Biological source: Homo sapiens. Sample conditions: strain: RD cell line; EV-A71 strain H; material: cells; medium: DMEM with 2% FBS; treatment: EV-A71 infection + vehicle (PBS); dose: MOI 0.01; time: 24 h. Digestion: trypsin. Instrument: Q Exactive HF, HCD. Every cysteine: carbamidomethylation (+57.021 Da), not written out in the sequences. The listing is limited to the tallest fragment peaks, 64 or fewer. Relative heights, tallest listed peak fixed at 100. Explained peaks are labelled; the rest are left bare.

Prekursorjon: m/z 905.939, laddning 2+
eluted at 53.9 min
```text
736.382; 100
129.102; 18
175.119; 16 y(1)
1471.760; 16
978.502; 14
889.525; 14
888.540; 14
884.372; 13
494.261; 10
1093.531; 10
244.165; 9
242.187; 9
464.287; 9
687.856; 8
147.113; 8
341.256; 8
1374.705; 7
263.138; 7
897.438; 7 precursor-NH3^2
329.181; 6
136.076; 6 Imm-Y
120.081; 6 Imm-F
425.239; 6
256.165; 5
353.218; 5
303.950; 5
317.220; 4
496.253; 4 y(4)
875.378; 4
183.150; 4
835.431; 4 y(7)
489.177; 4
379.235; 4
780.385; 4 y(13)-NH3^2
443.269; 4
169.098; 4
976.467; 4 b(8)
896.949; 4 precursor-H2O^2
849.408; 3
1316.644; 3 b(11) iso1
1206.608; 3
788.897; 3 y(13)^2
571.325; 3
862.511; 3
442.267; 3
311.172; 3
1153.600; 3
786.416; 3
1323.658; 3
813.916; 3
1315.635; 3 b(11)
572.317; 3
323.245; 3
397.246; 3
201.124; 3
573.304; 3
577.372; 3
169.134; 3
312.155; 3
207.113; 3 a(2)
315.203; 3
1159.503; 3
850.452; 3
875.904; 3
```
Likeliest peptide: SFPRDELMPLESAYR 90%
Molecular formula: C80H123N21O25S | Explained intensity: 14% | Bonds covered: 4 of 14 | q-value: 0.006 | Protein's organism: Homo sapiens | Neutral mass: 1809.863 Da